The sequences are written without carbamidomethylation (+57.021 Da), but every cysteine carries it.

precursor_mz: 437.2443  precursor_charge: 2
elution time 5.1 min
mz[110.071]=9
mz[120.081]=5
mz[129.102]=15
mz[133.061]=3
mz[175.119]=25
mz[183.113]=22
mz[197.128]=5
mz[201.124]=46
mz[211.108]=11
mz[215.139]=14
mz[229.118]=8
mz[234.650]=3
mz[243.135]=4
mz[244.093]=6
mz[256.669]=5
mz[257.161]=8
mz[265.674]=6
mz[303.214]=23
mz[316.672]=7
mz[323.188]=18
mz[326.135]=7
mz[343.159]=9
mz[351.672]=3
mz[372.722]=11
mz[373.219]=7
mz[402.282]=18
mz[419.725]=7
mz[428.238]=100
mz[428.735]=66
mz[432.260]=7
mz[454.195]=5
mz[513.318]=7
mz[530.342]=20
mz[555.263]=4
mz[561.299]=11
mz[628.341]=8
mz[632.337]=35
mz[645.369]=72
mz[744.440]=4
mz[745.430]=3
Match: EVDQVKR - 99%
Modifications: none | Molecular formula: C36H64N12O13 | Calculated monoisotopic mass: 872.4716 Da | Backbone bonds with an ion: 6 of 6 | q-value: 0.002 | Source protein: Marginal zone B- and B1-cell-specific protein (MZB1, Q8WU39) | Position in protein: 106-112 | Protein's organism: Homo sapiens | Neutral mass: 872.474 Da
Ion assignments: 428.238 precursor-H2O²⁺; 645.369 y5; 428.735 precursor-NH3²⁺; 201.124 a2; 175.119 y1; 303.214 y2; 530.342 y4; 402.282 y3; 323.188 y5²⁺; 372.722 y6²⁺; 211.108 b2-H2O; 343.159 int(VDQ); 257.161 y4-NH3²⁺; 628.341 y5-NH3; 229.118 b2; 326.135 b3-H2O; 513.318 y4-NH3; 265.674 y4²⁺; 244.093 int(DQ); 454.195 b4-H2O; 744.440 y6

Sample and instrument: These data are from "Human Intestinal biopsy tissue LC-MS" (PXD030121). Taxon: Homo sapiens. Sample conditions: material: colon biopsy tissue; clinical group: severe ulcerative colitis; treatment: none (no infliximab history). enzyme=trypsin. Precursors were fragmented using HCD; instrument: Orbitrap Exploris 480.